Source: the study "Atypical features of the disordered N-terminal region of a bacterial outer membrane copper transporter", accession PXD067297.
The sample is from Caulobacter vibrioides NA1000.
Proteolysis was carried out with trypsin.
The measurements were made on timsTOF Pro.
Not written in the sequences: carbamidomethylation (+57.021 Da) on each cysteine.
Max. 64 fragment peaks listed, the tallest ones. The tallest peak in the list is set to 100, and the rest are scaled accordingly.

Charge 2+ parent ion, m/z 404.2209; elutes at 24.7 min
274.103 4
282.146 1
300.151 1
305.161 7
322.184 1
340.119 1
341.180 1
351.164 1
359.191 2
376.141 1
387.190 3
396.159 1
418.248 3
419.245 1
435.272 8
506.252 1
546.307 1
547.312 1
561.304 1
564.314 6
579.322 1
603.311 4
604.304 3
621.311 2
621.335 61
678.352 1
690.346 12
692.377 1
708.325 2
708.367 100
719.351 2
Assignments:
708.367 → y6
621.335 → y5
435.272 → y3
305.161 → y2-NH3
564.314 → y4
274.103 → int. SGE
418.248 → y3-NH3
604.304 → y5-NH3
387.190 → int. SGEL
546.307 → y4-H2O
322.184 → y2
Candidate sequences:
  VSGELFR 0.99
Modified residues: none; Formula: C36H58N10O11; Calculated mass: 806.4287 Da; Organism: Caulobacter vibrioides; Order not shown by the fragments: F6-R7